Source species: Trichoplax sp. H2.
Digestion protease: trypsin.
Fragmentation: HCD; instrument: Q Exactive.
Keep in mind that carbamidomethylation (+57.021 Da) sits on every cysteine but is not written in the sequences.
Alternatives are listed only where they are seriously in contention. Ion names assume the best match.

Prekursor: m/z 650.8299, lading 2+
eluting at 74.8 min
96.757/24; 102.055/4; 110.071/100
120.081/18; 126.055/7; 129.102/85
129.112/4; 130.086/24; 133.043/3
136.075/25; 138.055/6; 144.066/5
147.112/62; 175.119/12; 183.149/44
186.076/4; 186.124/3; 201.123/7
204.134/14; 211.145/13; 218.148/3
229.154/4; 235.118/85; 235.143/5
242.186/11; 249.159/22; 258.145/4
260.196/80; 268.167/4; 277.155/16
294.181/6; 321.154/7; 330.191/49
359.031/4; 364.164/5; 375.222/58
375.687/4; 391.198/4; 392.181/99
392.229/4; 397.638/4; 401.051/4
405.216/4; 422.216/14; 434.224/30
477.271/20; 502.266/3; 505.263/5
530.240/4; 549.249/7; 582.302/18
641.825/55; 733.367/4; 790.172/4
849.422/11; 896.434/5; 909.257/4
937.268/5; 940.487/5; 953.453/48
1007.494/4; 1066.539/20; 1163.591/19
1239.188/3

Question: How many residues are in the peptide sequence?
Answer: Peptide length = 12 residues.

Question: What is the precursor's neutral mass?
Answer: 1299.645 Da, the result of (m/z minus 1.00728) times 2.

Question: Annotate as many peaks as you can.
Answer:
y1 +K 147.112
y4 +GTE 434.224
y5 +D 549.249
y7 +AI 733.367
y8 +Y 896.434
y9 +G 953.453
y10 +I 1066.539
y11 +P 1163.591
y11^2+ 582.302
b2 +HP 235.118
y1-H2O 129.102
y1-NH3 130.086
y2-H2O 258.145
b3-H2O 330.191
b8-H2O 849.422
b10-H2O 1007.494
p-H2O^2+ 641.825
int(PI-CO) 183.149
int(PI) 211.145
int(PIG) 268.167
int(PIGYA) 502.266
imm. E 102.055
imm. H 110.071
imm. Y 136.075

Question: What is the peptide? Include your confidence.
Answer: HPIGYAIDGTEK, 0.99

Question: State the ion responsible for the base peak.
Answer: The annotation at m/z 110.071 is imm. H, which stands for the immonium ion of histidine.